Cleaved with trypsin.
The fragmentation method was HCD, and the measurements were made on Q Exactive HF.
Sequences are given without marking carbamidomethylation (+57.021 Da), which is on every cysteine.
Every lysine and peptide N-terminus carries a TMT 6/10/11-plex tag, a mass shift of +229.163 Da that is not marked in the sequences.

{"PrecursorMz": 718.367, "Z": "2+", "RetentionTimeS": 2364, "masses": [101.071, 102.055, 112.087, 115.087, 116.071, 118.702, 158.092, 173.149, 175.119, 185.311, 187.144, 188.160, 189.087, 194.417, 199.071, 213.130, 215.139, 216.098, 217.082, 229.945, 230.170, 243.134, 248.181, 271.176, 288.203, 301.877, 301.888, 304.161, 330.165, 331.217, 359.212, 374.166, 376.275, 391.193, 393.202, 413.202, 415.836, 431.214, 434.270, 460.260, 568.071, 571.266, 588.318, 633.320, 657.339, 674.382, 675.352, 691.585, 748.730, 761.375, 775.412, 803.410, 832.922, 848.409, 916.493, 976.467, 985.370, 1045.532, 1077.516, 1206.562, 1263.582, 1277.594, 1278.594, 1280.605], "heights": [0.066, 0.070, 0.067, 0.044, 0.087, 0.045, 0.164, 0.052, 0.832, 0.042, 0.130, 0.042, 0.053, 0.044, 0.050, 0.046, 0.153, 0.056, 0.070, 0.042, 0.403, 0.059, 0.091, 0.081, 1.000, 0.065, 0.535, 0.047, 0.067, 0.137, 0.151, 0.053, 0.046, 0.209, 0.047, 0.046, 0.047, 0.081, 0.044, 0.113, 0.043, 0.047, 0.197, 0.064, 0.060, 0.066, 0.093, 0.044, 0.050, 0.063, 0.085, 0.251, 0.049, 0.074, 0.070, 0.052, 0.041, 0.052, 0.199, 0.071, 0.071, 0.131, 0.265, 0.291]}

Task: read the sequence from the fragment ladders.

The 2+ precursor ion, m/z 718.367, has neutral mass 1434.719 Da.

y series (read from the C-terminus; start 19.018, water plus a proton):
y1 175.119: +156.101 = R
y2 304.161: +129.042 = E
y3 391.193: +87.032 = S
y5 633.320: +242.127 = maybe E + L/I; order not shown
y6 761.375: +128.055 = Q
y7 848.409: +87.034 = S
y8 976.467: +128.058 = Q
y9 1077.516: +101.049 = T
Going from the last y ion to the whole peptide (MH+): 358.21 = E with the terminal +229.16

From a start of one proton (1.007), the b ions read from the N-terminal end:
b1 359.212: +358.205 = E with the terminal +229.16
b2 460.260: +101.048 = T
b3 588.318: +128.058 = Q
b4 675.352: +87.034 = S
b5 803.410: +128.058 = Q
b6 916.493: +113.083 = L/I
b7 1045.532: +129.039 = E
End of the b ladder to MH+ - H2O: 372.18 = a gap, not read here

Record: peptide ETQSQLESER, matched; mass 1434.715 Da, calculated. The masses do not tell L from I, so that choice is not read from the ladders.

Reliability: 99%
Assigned peaks: 175.119 -> y1; 304.161 -> y2; 391.193 -> y3; 633.320 -> y5; 761.375 -> y6; 848.409 -> y7; 976.467 -> y8; 1077.516 -> y9; 359.212 -> b1; 460.260 -> b2; 588.318 -> b3; 675.352 -> b4; 803.410 -> b5; 916.493 -> b6; 1045.532 -> b7; 158.092 -> y1-17; 374.166 -> y3-17; 657.339 -> b4-18; 331.217 -> a1; 775.412 -> a5; 330.165 -> int LES; 101.071 -> imm(Q); 102.055 -> imm(E); 112.087 -> imm(R-17); 230.170 -> whole tag